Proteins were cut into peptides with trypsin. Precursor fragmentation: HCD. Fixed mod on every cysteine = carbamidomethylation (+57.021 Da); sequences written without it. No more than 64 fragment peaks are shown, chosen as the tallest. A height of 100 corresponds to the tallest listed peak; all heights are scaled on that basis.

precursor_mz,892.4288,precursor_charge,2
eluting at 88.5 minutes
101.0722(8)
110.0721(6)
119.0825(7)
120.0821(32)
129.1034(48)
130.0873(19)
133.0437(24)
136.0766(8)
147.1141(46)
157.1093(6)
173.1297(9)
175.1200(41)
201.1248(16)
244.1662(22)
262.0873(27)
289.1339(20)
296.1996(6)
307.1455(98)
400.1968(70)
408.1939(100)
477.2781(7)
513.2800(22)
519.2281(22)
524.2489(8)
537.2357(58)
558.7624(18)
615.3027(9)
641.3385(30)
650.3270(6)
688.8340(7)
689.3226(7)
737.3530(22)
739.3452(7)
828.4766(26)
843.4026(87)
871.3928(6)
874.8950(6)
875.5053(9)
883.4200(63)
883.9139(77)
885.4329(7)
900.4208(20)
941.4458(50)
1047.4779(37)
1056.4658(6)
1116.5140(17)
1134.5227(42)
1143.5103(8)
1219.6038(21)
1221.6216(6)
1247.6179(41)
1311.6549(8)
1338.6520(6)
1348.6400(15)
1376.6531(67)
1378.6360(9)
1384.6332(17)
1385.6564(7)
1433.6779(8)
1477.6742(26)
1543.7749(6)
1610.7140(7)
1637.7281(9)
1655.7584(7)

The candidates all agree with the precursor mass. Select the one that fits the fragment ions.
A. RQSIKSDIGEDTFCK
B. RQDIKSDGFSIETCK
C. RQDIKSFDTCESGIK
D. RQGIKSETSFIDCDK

The answer is B, RQDIKSDGFSIETCK.

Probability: 90%
Labelled peaks: 101.0722 -> Q immonium; 120.0821 -> F immonium; 129.1034 -> y1-H2O; 130.0873 -> y1-NH3; 133.0437 -> C(cam) immonium; 147.1141 -> y1; 173.1297 -> internal-SI-CO; 201.1248 -> internal-SI; 262.0873 -> internal-TC; 289.1339 -> y2-H2O; 307.1455 -> y2; 400.1968 -> b3; 408.1939 -> y3; 513.2800 -> b4; 519.2281 -> y4-H2O; 537.2357 -> y4; 650.3270 -> y5; 688.8340 -> b12 2+; 737.3530 -> y6; 883.4200 -> precursor-H2O 2+; 883.9139 -> precursor-NH3 2+; 941.4458 -> y8; 1056.4658 -> y9; 1143.5103 -> y10; 1247.6179 -> b11; 1376.6531 -> b12; 1610.7140 -> y14-NH3; 1637.7281 -> b14